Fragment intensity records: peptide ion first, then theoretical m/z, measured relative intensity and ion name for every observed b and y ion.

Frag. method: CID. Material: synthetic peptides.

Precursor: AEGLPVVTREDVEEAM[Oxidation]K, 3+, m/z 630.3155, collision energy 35
201.087 4 b2
258.108 9 b3
371.193 13 b4
612.282 5 y10^2
623.271 2 y5
661.816 2 y11^2
711.351 2 y12^2
759.877 100 y13^2
767.430 2 b8
816.419 2 y14^2
844.930 64 y15^2

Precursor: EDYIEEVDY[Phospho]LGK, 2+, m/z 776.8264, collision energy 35
245.077 4 b2
317.218 13 y3
408.140 18 b3
452.197 1 y7^2
516.718 2 y8^2
521.224 13 b4
560.248 31 y4
573.260 15 y9^2
650.267 15 b5
654.792 33 y10^2
675.275 83 y5
712.305 15 y11^2
878.378 19 b7
903.386 62 y7
993.405 11 b8
1032.429 100 y8
1145.513 33 y9
1236.434 10 b9
1308.576 8 y10
1349.518 15 b10
1406.540 7 b11
1423.603 1 y11

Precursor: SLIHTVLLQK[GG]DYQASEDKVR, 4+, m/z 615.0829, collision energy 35
173.108 1 y4^3
201.123 7 b2
259.158 3 y4^2
268.812 2 y7^3
274.187 2 y2
276.661 1 b5^2
314.207 3 b3
326.195 1 b6^2
367.196 4 y6^2
382.737 3 b7^2
402.282 9 y3
416.587 2 b10^3
439.279 5 b8^2
451.266 5 b4
454.930 1 b11^3
466.743 3 y8^2
484.907 18 y11^3
503.308 8 b9^2
509.284 1 b12^3
517.309 8 y4
527.594 9 y12^3
548.275 23 y9^2
552.314 5 b5
565.288 100 y13^3
575.649 4 b14^3
602.983 16 y14^3
604.660 3 b15^3
605.789 26 y10^2
624.377 3 b10^2
636.006 6 y15^3
646.352 6 y5
647.674 3 b16^3
651.382 11 b6
669.688 23 y16^3
681.891 8 b11^2
686.016 2 b17^3
715.375 84 y17^3
726.857 37 y11^2
728.715 5 b18^3
733.384 12 y6
753.069 66 y18^3
761.737 4 b19^3
763.422 2 b12^2
764.466 33 b7
790.887 42 y12^2
804.421 9 y7
827.452 5 b13^2
847.429 22 y13^2
862.970 2 b14^2
877.551 14 b8
903.971 3 y14^2
906.486 1 b15^2
932.480 2 y8
953.505 3 y15^2
971.007 2 b16^2
1004.029 11 y16^2
1005.609 5 b9
1095.543 2 y9

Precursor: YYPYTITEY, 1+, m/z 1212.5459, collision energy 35
412.171 1 y3
424.187 3 b3
525.255 2 y4
587.250 3 b4
626.303 5 y5
688.298 7 b5
789.367 1 y6
801.382 40 b6
886.419 100 y7
902.429 9 b7
1031.472 42 b8
1049.483 2 y8